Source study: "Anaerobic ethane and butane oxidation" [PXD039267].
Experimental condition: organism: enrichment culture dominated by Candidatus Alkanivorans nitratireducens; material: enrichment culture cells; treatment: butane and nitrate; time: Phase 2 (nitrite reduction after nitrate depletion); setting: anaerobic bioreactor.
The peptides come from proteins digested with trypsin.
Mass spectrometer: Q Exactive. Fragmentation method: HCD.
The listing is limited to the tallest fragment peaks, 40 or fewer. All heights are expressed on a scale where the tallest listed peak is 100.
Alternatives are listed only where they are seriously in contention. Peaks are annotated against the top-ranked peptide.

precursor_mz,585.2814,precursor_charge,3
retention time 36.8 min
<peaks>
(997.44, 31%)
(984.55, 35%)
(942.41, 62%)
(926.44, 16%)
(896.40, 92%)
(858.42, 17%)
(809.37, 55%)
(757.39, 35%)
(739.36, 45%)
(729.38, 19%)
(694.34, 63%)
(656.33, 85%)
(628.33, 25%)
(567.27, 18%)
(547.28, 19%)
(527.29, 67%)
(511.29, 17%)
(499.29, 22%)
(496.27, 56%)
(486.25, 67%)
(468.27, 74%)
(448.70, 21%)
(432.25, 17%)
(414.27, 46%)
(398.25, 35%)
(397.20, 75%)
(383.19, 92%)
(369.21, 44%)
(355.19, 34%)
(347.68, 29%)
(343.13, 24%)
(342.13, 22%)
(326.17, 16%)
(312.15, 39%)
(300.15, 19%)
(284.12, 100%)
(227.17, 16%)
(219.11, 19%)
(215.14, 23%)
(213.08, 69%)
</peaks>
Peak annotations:
- y3 +REK, 432.25
- y4 +D, 547.28
- y5 +F, 694.34
- y5^2, 347.68
- y6 +D, 809.37
- y7 +S, 896.40
- y7^2, 448.70
- y8 +T, 997.44
- b3 +RQI, 398.25
- b4 +E, 527.29
- b5 +E, 656.33
- b6 +T, 757.39
- b7 +T, 858.42
- b6-H2O, 739.36
- a4, 499.29
- a5, 628.33
- a6, 729.38
Rank 1: RQIEETTSDFDREK (very strong, 99%)
Mods: none; Calculated monoisotopic mass: 1752.8279 Da; Bond coverage: 9 of 13; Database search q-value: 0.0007; Neutral mass: 1752.822 Da